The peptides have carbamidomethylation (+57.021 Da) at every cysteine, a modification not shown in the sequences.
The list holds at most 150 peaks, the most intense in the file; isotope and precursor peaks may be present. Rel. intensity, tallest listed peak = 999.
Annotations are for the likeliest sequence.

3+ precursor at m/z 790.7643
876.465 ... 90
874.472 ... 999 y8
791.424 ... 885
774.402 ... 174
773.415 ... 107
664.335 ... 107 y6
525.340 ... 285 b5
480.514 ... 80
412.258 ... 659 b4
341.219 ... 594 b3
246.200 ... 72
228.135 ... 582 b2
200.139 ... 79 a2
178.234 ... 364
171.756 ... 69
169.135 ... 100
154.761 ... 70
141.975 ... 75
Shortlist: {"[Carbamyl]-AIIAIITNPVNSM[Oxidation]VPIASEVMK": "40%", "something unlisted": "60%"}
Neutral mass: 2369.271 Da

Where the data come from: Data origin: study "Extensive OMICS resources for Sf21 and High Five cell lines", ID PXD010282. The study covers Spodoptera frugiperda and Trichoplusia ni. The sample: strain: High Five; material: cells; extract: tryptic peptides, high pH reversed-phase prefractionated; method: MaxQuant Andromeda peak list, HCD FTMS. Proteolytic enzyme: trypsin. These are deconvoluted peaks, so an ion of higher charge, the precursor included, can appear at its 1+ m/z.